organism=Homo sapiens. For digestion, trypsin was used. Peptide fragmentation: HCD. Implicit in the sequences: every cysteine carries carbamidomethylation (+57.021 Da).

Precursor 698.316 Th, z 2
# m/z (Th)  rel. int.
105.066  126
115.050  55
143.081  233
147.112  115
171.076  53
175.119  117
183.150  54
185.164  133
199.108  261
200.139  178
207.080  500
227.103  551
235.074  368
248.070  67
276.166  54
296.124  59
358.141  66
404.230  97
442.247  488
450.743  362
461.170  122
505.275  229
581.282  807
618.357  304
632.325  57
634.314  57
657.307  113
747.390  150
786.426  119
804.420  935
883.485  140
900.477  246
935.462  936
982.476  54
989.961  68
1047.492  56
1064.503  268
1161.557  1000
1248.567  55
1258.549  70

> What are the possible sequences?
M[Oxidation]SPEMGELTQTR (0.99)

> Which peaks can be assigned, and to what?
171.076 (b(2)-CH4SO), 175.119 (y(1)), 199.108 (internal-PE-CO), 207.080 (a(2)), 227.103 (internal-PE), 235.074 (b(2)), 276.166 (y(2)), 358.141 (internal-PEM), 404.230 (y(3)), 461.170 (b(4)), 505.275 (y(4)), 581.282 (y(10)^2), 618.357 (y(5)), 747.390 (y(6)), 804.420 (y(7)), 935.462 (y(8)), 1064.503 (y(9)), 1161.557 (y(10))